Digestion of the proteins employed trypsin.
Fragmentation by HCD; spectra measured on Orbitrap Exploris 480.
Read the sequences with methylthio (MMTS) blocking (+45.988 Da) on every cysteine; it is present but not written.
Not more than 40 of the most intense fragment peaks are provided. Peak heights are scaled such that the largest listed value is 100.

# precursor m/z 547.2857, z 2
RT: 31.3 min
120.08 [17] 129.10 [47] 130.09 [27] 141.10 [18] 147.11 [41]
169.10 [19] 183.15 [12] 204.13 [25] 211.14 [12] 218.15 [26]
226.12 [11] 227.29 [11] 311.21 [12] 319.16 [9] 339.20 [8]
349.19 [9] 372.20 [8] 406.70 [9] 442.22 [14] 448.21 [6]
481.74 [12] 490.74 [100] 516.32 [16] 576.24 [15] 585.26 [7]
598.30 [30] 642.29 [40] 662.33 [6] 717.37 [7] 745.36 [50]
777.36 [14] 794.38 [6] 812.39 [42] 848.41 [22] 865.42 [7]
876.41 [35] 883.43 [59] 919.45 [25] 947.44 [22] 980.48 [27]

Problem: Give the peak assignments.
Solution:
129.10	y1-H2O
130.09	y1-NH3
141.10	PA-CO internal
147.11	y1
169.10	PA internal
183.15	a2
204.13	y2
211.14	b2
226.12	PAG internal
311.21	a4
319.16	y3
339.20	b4
406.70	y8++
442.22	y9++
448.21	y4
481.74	y10-H2O++
490.74	y10++
585.26	y5
642.29	y6
794.38	y8-H2O
812.39	y8
865.42	y9-H2O
883.43	y9
980.48	y10

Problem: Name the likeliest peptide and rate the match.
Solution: IPAGIGHEDGK [very strong]

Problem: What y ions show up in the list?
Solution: y1, y2, y3, y4, y5, y6, y8, y9 and y10.